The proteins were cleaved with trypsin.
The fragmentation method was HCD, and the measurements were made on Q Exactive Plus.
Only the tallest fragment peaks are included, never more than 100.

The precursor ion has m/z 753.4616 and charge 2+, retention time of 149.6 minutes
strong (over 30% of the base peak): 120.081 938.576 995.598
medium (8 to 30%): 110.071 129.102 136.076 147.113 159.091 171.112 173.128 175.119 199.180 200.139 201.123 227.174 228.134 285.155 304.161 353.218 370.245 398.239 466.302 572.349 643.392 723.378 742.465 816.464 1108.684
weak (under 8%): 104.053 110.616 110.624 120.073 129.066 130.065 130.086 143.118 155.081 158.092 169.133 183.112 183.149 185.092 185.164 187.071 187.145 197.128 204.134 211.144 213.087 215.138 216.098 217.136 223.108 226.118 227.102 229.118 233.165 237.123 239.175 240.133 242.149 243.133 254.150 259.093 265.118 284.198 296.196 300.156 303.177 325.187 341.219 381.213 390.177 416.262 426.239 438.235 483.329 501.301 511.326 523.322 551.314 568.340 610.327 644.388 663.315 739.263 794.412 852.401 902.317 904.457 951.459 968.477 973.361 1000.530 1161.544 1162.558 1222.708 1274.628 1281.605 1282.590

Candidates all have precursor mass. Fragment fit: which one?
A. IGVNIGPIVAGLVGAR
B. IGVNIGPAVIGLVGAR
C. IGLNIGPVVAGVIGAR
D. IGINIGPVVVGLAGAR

The answer is C.

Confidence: secure, 99%
Fragment matches: 143.118 [a2]; 158.092 [y1-NH3]; 171.112 [b2]; 175.119 [y1]; 228.134 [int VAG]; 242.149 [int IGA]; 254.150 [int GPV]; 284.198 [b3]; 285.155 [int GLN]; 296.196 [int PVV]; 303.177 [y3]; 341.219 [int LNI]; 353.218 [int GPVV]; 370.245 [a4]; 381.213 [b4-NH3]; 398.239 [b4]; 416.262 [y4]; 483.329 [a5]; 511.326 [b5]; 523.322 [int PVVAGV]; 551.314 [b6-NH3]; 568.340 [b6]; 572.349 [y6]; 643.392 [y7]; 742.465 [y8]; 938.576 [y10]; 995.598 [y11]; 1108.684 [y12]; 1222.708 [y13]